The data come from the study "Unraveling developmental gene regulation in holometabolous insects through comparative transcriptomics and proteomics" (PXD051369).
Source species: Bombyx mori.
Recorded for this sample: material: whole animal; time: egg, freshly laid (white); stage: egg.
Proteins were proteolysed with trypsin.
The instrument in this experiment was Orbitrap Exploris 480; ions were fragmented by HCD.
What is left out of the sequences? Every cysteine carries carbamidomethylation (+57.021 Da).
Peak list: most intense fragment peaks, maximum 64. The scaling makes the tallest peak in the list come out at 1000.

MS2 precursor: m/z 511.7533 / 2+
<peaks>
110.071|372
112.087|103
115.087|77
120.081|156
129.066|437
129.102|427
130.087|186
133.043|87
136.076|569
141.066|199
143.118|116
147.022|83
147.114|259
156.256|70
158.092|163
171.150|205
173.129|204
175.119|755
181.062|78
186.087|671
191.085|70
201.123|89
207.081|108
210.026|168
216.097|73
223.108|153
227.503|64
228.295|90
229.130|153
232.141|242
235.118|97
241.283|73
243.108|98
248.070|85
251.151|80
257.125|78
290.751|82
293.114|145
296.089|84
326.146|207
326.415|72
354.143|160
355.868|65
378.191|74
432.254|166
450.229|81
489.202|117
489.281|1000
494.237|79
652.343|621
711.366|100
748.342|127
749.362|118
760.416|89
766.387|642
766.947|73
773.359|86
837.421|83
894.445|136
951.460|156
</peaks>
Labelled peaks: 112.09 imm R-NH3, 129.07 b2, 136.08 imm Y, 158.09 a3, 175.12 y1, 186.09 b3, 216.10 internal GTG, 229.13 a4, 243.11 internal GAN, 257.13 b4, 354.14 b5-NH3, 432.25 y4, 489.28 y5, 652.34 y6, 749.36 y7-NH3, 766.39 y7, 837.42 y8, 894.45 y9, 951.46 y10
Interpretation: AGGANYGTGVR, confident, 99%
Elemental formula: C42H67N15O15
Error: -2.0 ppm
Neutral mass: 1021.492 Da